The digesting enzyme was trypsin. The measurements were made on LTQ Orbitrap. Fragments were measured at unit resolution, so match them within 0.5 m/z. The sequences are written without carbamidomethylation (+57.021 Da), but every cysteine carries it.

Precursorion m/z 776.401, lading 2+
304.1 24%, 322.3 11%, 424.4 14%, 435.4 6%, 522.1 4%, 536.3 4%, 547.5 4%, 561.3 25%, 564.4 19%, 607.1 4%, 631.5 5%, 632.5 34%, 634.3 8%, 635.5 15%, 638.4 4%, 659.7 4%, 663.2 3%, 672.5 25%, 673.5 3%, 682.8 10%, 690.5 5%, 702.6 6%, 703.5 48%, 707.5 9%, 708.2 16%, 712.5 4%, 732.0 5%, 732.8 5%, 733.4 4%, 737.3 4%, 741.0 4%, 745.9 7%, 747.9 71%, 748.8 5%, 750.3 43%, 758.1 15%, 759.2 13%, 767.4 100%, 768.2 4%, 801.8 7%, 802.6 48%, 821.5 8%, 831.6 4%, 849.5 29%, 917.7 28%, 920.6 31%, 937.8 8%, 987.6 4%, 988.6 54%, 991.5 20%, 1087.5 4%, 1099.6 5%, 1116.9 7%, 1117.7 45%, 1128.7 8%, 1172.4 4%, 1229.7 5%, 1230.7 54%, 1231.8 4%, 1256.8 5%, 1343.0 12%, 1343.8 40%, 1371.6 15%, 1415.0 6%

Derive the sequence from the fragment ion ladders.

A precursor at m/z 776.401 with charge 2+ means a neutral mass of 1550.787 Da.

y ions, from the C-terminus, starting at water plus a proton (19.018):
y? 424.4: +405.4 = unidentified residues
y? 561.3: +136.9 = H
y? 632.5: +71.2 = A
y? 703.5: +71.0 = A
y? 802.6: +99.1 = V
y? 917.7: +115.1 = D
y? 988.6: +70.9 = A
y? 1117.7: +129.1 = E
y? 1230.7: +113.0 = L/I
y? 1343.8: +113.1 = L/I
y? 1415.0: +71.2 = A
How far from the last y ion to MH+? 136.8 = H

b series, N-terminal residue first, counted from a proton (1.007):
b? 322.3: +321.3 = unidentified residues
b? 435.4: +113.1 = L/I
b? 564.4: +129.0 = E
b? 635.5: +71.1 = A
b? 750.3: +114.8 = D
b? 849.5: +99.2 = V
b? 920.6: +71.1 = A
b? 991.5: +70.9 = A
b? 1128.7: +137.2 = H
b? 1256.8: +128.1 = K/Q
b? 1371.6: +114.8 = D
From: last b ion; to: whole peptide (MH+ - H2O); difference: 162.2 = unidentified residues

Combined: HALLEADVAAH(K/Q)D[162.2 Da]. These steps give only the mass of each gap. I and L are not distinguished.

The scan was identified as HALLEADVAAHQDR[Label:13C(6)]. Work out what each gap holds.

Gap 162.2 -> R[Label:13C(6)] (162.121)
Total: 1550.790 Da calculated, 1550.787 Da from the precursor.

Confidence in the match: 99%
Annotation:
m/z 424.4: y3 +QDR[Label:13C(6)]
m/z 561.3: y4 +H
m/z 632.5: y5 +A
m/z 703.5: y6 +A
m/z 802.6: y7 +V
m/z 917.7: y8 +D
m/z 988.6: y9 +A
m/z 1117.7: y10 +E
m/z 1230.7: y11 +L
m/z 1343.8: y12 +L
m/z 672.5: y12²⁺
m/z 1415.0: y13 +A
m/z 708.2: y13²⁺
m/z 322.3: b3 +HAL
m/z 435.4: b4 +L
m/z 564.4: b5 +E
m/z 635.5: b6 +A
m/z 750.3: b7 +D
m/z 849.5: b8 +V
m/z 920.6: b9 +A
m/z 991.5: b10 +A
m/z 1128.7: b11 +H
m/z 1256.8: b12 +Q
m/z 1371.6: b13 +D
m/z 1099.6: y10-H2O
m/z 304.1: b3-H2O
m/z 831.6: b8-H2O
m/z 536.3: a5
m/z 821.5: a8
m/z 767.4: prec-H2O²⁺
m/z 1231.8: y11 isotope